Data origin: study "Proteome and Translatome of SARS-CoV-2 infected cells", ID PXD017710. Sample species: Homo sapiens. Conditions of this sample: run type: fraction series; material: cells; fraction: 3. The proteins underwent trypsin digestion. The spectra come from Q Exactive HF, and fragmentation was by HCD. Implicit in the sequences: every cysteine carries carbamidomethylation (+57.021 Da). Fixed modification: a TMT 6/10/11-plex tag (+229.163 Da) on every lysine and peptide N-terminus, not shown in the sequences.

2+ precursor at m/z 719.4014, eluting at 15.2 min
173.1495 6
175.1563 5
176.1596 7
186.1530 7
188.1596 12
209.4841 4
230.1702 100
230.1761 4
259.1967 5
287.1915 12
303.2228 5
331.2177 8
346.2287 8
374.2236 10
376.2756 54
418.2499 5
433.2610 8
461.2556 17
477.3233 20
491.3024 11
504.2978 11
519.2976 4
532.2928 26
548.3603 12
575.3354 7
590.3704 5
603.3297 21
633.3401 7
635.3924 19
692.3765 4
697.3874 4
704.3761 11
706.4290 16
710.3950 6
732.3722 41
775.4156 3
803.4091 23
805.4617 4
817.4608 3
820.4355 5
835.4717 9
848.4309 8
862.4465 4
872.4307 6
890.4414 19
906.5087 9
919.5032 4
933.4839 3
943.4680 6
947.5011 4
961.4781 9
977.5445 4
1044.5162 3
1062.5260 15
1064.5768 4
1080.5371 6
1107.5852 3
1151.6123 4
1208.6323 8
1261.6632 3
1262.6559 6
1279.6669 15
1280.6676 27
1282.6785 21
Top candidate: TSTNSQVDK
Estimated confidence: very high
Next best: none
Chemical formula: C54[13C]8H106N14[15N]2O22; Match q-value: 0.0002; Protein match: Serine incorporator 3 (SERINC3, Q13530); Location: 355-363; Taxon: Homo sapiens; Precursor neutral mass: 1436.788 Da; Residues the ladder does not order: S5-Q6
Annotation: tag ion 230.1702; y1 376.2756; b8 1062.5260; y2 491.3024; b1 331.2177; b6 848.4309; b4 633.3401; precursor-H2O++ 710.3950; a6 820.4355; b2 418.2499; a1 303.2228; y3 590.3704; b7 947.5011; y5 805.4617; b3 519.2976; y6 919.5032; y8 1107.5852; b8-H2O 1044.5162